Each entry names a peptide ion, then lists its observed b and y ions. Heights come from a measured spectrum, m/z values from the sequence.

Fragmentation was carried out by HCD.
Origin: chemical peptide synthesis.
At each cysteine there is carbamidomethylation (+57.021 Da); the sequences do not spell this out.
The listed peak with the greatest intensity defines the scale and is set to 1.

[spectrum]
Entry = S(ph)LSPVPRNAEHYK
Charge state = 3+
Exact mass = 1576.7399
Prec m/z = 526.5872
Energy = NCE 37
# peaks
147.1128(0.72) = y1; 281.0897(0.27) = b2; 310.1761(0.93) = y2; 368.1217(0.07) = b3; 447.2350(0.26) = y3; 459.2330(0.06) = y7^2; 507.7594(1.00) = y8^2; 557.2936(0.31) = y9^2;
566.2634(0.03) = b10^2; 576.2776(0.10) = y4; 605.8200(0.86) = y10^2; 647.3148(0.06) = y5; 649.3360(0.52) = y11^2; 761.3577(0.05) = y6; 1014.5115(0.35) = y8

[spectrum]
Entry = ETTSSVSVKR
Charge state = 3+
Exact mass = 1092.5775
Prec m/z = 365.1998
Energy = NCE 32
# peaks
175.1190(0.32) = y1; 231.0975(0.02) = b2; 245.1608(0.12) = y4^2; 294.6950(0.14) = y5^2; 303.2139(0.19) = y2; 338.2110(0.17) = y6^2; 381.7271(0.26) = y7^2; 402.2823(0.16) = y3;
432.2509(0.05) = y8^2; 489.3144(1.00) = y4; 588.3828(0.33) = y5; 675.4148(0.41) = y6; 762.4468(0.18) = y7

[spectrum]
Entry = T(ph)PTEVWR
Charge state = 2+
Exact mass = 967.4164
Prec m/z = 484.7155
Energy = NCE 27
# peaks
175.1190(0.32) = y1; 279.0740(0.13) = b2; 345.6821(0.05) = y5^2; 361.1983(0.69) = y2; 394.2085(0.63) = y6^2; 460.2667(1.00) = y3; 589.3093(0.82) = y4; 690.3569(0.83) = y5;
787.4097(0.71) = y6

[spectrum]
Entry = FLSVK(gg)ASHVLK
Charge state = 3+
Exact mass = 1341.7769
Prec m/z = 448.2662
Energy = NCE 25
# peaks
147.1128(0.06) = y1; 260.1969(0.05) = y2; 261.1598(0.15) = b2; 348.1918(0.03) = b3; 359.2653(0.03) = y3; 448.7693(0.28) = y7^2; 496.3242(0.03) = y4; 498.3035(0.12) = y8^2;
541.8195(1.00) = y9^2; 583.3562(0.08) = y5; 598.3615(0.24) = y10^2; 654.3933(0.16) = y6; 896.5312(0.14) = y7

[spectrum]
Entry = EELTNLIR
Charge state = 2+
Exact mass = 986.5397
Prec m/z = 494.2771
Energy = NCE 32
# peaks
175.1190(0.60) = y1; 259.0925(0.23) = b2; 288.2030(0.35) = y2; 365.2345(0.07) = y6^2; 401.2871(0.25) = y3; 515.3300(0.60) = y4; 616.3777(1.00) = y5; 729.4617(0.74) = y6;
858.5043(0.08) = y7